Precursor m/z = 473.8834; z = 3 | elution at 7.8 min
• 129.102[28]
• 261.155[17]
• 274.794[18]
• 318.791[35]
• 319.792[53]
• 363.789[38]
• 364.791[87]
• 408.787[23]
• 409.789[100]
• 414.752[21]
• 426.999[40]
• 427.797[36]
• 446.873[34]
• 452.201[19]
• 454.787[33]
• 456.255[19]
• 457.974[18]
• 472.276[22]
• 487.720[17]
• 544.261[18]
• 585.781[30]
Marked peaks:
y2 261.155
y7 2+ 452.201
y8 2+ 487.720
y9 2+ 544.261
y1-H2O 129.102
Sequences that fit:
* ANM[+15.9949]LAHM[+15.9949]ETQNK (90%)
PTMs: oxidation on M3 and oxidation on M7 | Formula: C56H94N18O21S2 | Monoisotopic mass: 1418.6282 Da | Error: +0.1 ppm | Cleavages seen: 4 of 11 | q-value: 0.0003 | Taxon: Escherichia coli | Stretches of unproven order: A1-M3, H6-Q10, N11-K12

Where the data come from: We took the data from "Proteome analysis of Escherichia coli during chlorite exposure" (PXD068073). Sample origin: Escherichia coli. Digestion protease: trypsin. Data were collected on Orbitrap Astral.